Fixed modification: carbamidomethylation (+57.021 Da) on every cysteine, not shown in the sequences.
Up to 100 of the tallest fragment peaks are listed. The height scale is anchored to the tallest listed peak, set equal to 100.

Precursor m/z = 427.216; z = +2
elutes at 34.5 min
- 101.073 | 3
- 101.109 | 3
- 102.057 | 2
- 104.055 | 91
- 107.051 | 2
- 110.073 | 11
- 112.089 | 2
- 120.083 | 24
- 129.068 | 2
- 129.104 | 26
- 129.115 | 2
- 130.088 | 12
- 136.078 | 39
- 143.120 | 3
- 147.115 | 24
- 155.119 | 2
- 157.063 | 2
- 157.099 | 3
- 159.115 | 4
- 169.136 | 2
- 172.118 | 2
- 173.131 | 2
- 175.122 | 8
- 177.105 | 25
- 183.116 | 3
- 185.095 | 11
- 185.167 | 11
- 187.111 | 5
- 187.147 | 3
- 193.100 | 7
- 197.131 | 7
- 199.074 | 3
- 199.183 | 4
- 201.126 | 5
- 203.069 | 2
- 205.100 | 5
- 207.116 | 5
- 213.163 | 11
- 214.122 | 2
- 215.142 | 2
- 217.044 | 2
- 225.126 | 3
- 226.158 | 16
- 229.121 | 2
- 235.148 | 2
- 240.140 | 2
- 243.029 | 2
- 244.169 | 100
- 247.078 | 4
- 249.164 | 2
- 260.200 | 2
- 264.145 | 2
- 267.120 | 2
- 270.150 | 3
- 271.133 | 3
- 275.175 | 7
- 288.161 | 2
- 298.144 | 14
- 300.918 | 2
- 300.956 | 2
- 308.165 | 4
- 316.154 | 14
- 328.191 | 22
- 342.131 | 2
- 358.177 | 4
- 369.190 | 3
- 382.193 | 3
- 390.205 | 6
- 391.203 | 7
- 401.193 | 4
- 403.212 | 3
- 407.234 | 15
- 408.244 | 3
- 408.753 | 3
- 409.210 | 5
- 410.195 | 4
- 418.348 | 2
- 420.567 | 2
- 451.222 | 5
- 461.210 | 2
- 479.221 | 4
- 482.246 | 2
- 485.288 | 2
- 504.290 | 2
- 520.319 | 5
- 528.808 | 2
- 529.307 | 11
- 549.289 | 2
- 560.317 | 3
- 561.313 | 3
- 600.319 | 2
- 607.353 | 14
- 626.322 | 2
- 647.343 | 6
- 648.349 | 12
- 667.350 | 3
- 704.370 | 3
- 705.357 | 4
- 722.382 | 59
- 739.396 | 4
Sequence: MN(deam)SLYPK (confidence 99%)
Formula: C38H60N8O12S
Matched intensity: 57%
Neutral mass: 852.417 Da
Ion assignments:
- y1+ +K, 147.115
- y2+ +P, 244.169
- y3+ +Y, 407.234
- y4+ +L, 520.319
- y5+ +S, 607.353
- y6+ +N(deam), 722.382
- b2+ +MN(deam), 247.078
- y1-H2O+, 129.104
- y1-NH3+, 130.088
- y2-H2O+, 226.158
- y3-NH3+, 390.205
- y6-H2O+, 704.370
- y6-NH3+, 705.357
- internal-SL-CO, 173.131
- internal-SL-H2O, 183.116
- internal-SL, 201.126
- internal-N(deam)S, 203.069
- internal-N(deam)SL-H2O, 298.144
- internal-N(deam)SL, 316.154
- internal-N(deam)SLY, 479.221
- imm K, 101.109
- imm M, 104.055
- imm Y, 136.078

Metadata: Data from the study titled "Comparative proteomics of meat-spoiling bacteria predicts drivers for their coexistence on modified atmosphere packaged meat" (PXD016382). Sample details: material: bacterial cells; medium: meat simulation medium; time: exponential growth phase. For digestion, trypsin was used. These are HCD spectra acquired on Q Exactive HF-X.